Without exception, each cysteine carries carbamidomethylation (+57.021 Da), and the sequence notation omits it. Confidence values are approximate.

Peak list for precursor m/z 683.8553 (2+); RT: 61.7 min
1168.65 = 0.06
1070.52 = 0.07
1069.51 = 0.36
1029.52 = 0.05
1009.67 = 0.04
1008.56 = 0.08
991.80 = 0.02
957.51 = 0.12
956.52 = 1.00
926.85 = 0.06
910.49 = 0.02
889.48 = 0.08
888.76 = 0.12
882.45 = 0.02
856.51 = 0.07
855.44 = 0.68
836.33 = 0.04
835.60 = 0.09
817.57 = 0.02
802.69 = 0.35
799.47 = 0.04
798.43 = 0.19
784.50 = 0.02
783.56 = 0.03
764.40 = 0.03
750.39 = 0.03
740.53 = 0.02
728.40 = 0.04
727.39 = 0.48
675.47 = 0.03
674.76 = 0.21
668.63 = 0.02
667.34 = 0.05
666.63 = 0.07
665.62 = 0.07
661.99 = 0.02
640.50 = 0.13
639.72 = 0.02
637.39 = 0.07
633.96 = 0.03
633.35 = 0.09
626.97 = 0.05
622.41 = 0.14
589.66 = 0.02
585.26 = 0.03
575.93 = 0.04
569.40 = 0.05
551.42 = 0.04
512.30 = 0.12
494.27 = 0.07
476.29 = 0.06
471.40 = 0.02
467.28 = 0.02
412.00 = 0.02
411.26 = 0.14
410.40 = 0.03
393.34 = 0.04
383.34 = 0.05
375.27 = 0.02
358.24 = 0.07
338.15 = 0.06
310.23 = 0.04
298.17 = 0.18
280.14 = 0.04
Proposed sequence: no peptide assigned
Measured neutral mass: 1365.696 Da

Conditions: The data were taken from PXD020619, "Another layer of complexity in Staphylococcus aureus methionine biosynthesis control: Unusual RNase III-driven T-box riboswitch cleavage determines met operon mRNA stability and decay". Material from Staphylococcus aureus subsp. aureus str. Newman was analysed. Experimental condition: strain: Newman; material: cells; medium: chemically defined medium without methionine; treatment: methionine addition after methionine deprivation; dose: 10 mM methionine; time: 240 min after methionine addition; method: Orbitrap Elite, label-free. The peptides result from digestion with trypsin. Fragmentation: CID. Fragments were measured at unit resolution, so match them within 0.5 m/z.